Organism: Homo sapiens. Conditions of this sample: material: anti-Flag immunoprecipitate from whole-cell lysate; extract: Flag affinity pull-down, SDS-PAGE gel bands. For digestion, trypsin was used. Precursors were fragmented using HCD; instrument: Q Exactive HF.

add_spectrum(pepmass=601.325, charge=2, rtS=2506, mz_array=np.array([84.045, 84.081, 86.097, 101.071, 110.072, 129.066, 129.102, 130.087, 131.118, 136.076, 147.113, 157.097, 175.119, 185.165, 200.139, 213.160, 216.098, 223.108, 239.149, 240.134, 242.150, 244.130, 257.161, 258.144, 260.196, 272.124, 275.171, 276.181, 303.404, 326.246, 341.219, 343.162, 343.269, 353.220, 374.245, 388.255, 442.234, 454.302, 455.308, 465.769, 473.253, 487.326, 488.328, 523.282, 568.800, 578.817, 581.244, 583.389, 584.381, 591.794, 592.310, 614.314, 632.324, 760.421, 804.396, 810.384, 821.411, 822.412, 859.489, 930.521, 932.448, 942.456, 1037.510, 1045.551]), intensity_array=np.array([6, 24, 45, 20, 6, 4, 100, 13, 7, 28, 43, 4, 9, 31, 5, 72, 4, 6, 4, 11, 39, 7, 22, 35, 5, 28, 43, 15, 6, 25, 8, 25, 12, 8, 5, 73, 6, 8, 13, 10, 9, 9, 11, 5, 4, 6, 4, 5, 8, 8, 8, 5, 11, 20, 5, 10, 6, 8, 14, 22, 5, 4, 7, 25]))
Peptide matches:
#1 [+57.0215]-VDAVKEENLK [85%]
Mods: carbamidomethylation on the N-terminus; Elemental formula: C51H88N14O19; Theoretical neutral mass: 1200.6350 Da; Intensity explained: 42%; Bonds covered: 8 of 9; Protein match: Short coiled-coil protein (SCOC, Q9UIL1); Position in protein: 118-127; Taxon: Homo sapiens; Neutral mass: 1200.635 Da
Fragment matches: 147.11 -> y1+ | 260.20 -> y2+ | 374.25 -> y3+ | 632.32 -> y5+ | 760.42 -> y6+ | 859.49 -> y7+ | 930.52 -> y8+ | 465.77 -> y8++ | 1045.55 -> y9+ | 523.28 -> y9++ | 157.10 -> b1+ | 272.12 -> b2+ | 343.16 -> b3+ | 442.23 -> b4+ | 942.46 -> b8+ | 130.09 -> y1-NH3+ | 614.31 -> y5-H2O+ | 1037.51 -> b9-H2O+ | 129.10 -> a1+ | 244.13 -> a2+ | 592.31 -> p-H2O++ | 84.05 -> immonium E-H2O | 84.08 -> immonium K-NH3 | 86.10 -> immonium L/I